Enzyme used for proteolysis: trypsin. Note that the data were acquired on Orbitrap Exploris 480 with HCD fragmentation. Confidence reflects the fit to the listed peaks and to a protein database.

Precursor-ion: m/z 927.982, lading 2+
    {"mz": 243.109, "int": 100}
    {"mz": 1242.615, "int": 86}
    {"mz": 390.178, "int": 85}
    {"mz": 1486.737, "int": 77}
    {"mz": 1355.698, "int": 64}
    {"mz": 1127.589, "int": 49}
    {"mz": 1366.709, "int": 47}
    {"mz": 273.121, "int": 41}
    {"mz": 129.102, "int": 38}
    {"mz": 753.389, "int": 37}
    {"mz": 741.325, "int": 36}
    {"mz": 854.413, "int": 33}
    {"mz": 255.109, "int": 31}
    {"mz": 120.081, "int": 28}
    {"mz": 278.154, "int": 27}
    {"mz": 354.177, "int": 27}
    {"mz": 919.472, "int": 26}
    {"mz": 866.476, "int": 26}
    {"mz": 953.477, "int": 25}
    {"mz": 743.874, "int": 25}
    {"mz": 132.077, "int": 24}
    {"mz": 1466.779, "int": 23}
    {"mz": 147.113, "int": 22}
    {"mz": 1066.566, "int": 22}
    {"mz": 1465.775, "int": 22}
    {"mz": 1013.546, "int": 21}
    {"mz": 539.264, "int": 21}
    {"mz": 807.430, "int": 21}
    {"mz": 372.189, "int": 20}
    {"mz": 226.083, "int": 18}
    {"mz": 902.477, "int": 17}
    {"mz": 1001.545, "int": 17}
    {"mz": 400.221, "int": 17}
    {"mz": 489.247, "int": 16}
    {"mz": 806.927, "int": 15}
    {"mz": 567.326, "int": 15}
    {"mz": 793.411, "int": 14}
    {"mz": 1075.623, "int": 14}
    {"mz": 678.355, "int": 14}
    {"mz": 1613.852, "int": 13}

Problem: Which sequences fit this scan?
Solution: NQFVGDKLVISDNFMK (99%)

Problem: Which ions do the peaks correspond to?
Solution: 120.08 immonium F, 129.10 y1-H2O, 147.11 y1, 226.08 b2-NH3, 243.11 b2, 278.15 y2, 390.18 b3, 400.22 internal VGDK, 489.25 b4, 539.26 y4, 741.33 y6, 806.93 y14(2+), 807.43 y14(2+) isotope, 854.41 y7, 902.48 b8, 919.47 precursor-NH3(2+), 953.48 y8, 1001.55 b9, 1066.57 y9, 1366.71 y12, 1465.78 y13, 1466.78 y13 isotope

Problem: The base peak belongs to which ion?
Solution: m/z 243.109 = b2; the first 2 residues (NQ), charge 1+.

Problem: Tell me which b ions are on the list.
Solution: b2, b3, b4, b8 and b9.

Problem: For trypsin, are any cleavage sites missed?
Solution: Cleavage did not occur after K7; the total is 1.